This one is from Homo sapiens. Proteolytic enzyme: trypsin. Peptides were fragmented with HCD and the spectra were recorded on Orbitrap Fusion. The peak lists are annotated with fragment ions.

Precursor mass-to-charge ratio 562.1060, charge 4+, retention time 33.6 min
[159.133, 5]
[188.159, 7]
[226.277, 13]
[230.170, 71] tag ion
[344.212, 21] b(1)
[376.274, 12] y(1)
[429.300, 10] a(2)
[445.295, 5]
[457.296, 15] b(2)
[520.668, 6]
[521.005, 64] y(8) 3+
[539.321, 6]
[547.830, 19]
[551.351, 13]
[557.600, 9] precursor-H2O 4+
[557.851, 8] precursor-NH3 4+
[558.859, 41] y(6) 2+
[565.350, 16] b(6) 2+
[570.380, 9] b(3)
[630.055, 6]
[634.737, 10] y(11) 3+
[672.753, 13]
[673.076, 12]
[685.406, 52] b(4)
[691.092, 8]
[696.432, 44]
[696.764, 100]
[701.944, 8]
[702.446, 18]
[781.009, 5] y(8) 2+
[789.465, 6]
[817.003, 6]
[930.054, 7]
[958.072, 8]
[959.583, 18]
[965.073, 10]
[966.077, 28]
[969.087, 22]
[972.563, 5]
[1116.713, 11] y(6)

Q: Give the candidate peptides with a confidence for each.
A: (tmt)-NILDSK(tmt)PTANK(tmt)K(tmt) (high, 99%)

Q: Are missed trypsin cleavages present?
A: Count: 1. Location: after K11.

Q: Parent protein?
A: Coronin-1C (CORO1C, Q9ULV4), residues 408 to 419.